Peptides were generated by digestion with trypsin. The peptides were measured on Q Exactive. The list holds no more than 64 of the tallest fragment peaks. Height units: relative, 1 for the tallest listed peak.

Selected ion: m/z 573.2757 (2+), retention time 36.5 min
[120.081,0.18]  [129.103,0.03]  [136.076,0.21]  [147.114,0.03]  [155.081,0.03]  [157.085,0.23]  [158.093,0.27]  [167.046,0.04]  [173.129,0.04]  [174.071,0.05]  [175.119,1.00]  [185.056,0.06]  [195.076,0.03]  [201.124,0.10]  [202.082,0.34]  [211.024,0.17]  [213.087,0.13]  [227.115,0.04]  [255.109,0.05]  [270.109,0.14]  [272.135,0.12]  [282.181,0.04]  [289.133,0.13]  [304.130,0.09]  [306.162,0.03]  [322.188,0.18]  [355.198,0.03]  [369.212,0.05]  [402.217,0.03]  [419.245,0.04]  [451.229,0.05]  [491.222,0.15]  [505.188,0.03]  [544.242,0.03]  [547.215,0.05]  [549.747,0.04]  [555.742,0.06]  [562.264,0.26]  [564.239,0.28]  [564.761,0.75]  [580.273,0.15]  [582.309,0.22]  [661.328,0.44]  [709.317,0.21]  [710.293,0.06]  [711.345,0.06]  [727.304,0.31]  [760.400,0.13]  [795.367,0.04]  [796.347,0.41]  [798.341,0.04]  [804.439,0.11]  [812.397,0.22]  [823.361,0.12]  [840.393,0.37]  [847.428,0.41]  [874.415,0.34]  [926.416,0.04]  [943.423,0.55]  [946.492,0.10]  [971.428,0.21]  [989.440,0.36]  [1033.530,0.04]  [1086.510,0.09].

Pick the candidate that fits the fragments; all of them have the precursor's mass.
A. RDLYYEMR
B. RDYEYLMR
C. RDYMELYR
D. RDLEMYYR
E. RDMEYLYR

The answer is B, RDYEYLMR. Per candidate, the matched b and y ions number 8 for A, 12 for B, 6 for C, 5 for D and 5 for E.

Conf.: confident
What each peak is:
imm Y	136.076
y1-NH3	158.093
y1	175.119
b2-NH3	255.109
b2	272.135
y2-NH3	289.133
y2	306.162
y3-NH3	402.217
y3	419.245
b4-NH3	547.215
b4	564.239
prec-NH3²⁺	564.761
y4	582.309
y5	711.345
b5	727.304
a6	812.397
b6-NH3	823.361
b6	840.393
y6	874.415
b7	971.428
y7	989.440
Apparently also in the isolation window: LSVSVVAGSGDR (2+, m/z 573.81): b2 201.124, y5 491.222, y7 661.328, y8 760.400, y9 847.428, y10 946.492, y11 1033.530